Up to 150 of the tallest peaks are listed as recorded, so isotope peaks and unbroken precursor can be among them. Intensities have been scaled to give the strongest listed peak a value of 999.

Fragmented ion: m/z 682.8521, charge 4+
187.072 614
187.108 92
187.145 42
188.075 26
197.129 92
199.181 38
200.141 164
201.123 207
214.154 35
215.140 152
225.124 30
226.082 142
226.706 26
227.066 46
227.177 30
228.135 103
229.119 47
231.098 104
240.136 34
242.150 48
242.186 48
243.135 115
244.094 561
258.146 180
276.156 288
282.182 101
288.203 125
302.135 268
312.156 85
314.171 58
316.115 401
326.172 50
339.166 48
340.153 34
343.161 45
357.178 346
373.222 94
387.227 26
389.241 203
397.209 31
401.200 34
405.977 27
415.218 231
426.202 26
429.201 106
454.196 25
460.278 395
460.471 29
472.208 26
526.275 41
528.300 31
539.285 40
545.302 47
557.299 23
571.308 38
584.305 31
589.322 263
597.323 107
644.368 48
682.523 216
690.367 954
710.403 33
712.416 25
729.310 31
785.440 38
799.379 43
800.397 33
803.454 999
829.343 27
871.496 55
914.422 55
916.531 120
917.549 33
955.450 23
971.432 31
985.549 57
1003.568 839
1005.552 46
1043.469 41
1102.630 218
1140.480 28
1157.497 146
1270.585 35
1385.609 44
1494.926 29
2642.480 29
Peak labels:
276.156: y2 +EK
389.241: y3 +L
460.278: y4 +A
589.322: y5 +E
690.367: y6 +T
803.454: y7 +L
916.531: y8 +I
1003.568: y9 +S
1102.630: y10 +V
187.072: b2 +GE
316.115: b3 +E
429.201: b4 +L
557.299: b5 +K
914.422: b8 +NQD
1043.469: b9 +E
1157.497: b10 +N
1270.585: b11 +I
1385.609: b12 +D
258.146: y2-18
571.308: y5-18
785.440: y7-18
985.549: y9-18
539.285: b5-18
1140.480: b10-17
187.108: internal-VS
187.145: internal-LT-28
197.129: internal-LT-18
199.181: internal-IL-28
200.141: internal-NI-28
201.123: internal-SI
214.154: internal-QL-28
215.140: internal-LT
225.124: internal-EL-18
227.177: internal-IL
228.135: internal-NI
229.119: internal-ID
231.098: internal-TE
242.150: internal-QL
242.186: internal-LK
243.135: internal-EL
244.094: internal-QD
302.135: internal-TEA
314.171: internal-EAL
339.166: internal-ENI-18
343.161: internal-NID
357.178: internal-ENI
415.218: internal-LTEA
472.208: internal-DENI
188.075: b2+i
Possible sequences:
  GEELKNQDENIDQLVSILTEALEK | 99%
Calculated mass: 2727.3814 Da
Matched intensity: 83%
From protein: Uncharacterized protein (SMACR_05559, A0A8S8ZTV1)
Position in protein: 76-99
Measured neutral mass: 2727.379 Da

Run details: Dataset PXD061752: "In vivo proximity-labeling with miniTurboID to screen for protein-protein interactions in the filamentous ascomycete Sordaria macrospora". The sample under study is from Sordaria macrospora. Conditions of this sample: material: mycelium, biotin affinity-enriched proteins; medium: Biomalt maize medium. Digestion: trypsin. Spectrometer: Q Exactive HF. The software merged each recognised isotope cluster into one peak at charge 1.